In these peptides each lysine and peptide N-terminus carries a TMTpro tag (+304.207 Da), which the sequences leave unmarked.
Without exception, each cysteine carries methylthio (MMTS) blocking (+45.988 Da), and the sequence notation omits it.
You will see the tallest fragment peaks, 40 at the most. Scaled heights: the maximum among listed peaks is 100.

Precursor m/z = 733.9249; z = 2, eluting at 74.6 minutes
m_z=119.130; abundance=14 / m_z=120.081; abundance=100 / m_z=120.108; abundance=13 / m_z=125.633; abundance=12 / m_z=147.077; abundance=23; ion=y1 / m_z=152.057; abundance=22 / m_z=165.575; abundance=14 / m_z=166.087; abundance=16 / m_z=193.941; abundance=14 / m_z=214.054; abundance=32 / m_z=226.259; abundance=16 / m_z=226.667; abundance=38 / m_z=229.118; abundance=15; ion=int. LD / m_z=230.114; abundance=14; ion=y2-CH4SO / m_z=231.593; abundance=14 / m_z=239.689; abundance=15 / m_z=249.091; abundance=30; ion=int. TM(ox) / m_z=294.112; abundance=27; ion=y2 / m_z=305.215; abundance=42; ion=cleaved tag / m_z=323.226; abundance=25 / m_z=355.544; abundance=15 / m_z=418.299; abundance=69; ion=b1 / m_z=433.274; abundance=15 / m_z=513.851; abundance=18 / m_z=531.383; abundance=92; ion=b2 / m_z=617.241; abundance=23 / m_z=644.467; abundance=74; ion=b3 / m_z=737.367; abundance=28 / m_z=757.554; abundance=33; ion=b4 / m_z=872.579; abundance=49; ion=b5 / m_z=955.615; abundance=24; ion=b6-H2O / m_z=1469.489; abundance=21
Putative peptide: LLLLDTVTM(ox)Q 99%
PTMs: oxidation on M9
Chemical formula: C59[13C]7H116N12[15N]2O20S
Calculated monoisotopic mass: 1465.8387 Da
Precursor error: -2.3 ppm
Matched intensity: 51%
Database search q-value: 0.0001
Source protein: Coatomer subunit gamma-1 (COPG1, Q9Y678)
Organism: Homo sapiens
Measured neutral mass: 1465.835 Da
Termini: one end was not made by the enzyme
Residues whose order the peaks leave open: T6-T8

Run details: Origin (species): Homo sapiens. Experimental condition: strain: LNCaP; material: nuclear lysate. Digestion enzyme: trypsin. Instrument: Orbitrap Exploris 480; fragmentation: HCD.